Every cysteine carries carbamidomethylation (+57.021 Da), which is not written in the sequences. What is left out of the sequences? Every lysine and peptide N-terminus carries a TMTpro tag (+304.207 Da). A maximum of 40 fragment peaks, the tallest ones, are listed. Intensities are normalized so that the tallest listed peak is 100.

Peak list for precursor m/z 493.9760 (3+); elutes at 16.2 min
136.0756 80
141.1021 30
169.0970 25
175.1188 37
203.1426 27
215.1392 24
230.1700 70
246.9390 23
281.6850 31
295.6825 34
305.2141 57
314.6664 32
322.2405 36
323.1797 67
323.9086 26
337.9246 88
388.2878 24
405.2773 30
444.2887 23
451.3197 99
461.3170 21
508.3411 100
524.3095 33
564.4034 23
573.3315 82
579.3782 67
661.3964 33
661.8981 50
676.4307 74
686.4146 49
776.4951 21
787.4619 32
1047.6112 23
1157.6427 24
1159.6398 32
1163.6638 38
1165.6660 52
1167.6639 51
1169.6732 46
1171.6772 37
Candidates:
1. RELTPAGK, 99%
Elemental formula: C53[13C]14H116N14[15N]4O18
Matched intensity: 35%
Measured neutral mass: 1478.906 Da
Peaks accounted for:
- 451.3197: y1
- 508.3411: y2
- 579.3782: y3
- 676.4307: y4
- 461.3170: b1
- 295.6825: b2++
- 573.3315: b2-NH3
- 686.4146: b3-NH3
- 787.4619: b4-NH3
- 305.2141: tag ion

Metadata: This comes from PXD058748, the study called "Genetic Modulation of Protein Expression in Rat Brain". The sample material stems from Rattus norvegicus. Digestion of the proteins employed trypsin. Mass spectrometer Orbitrap Fusion, fragmentation HCD.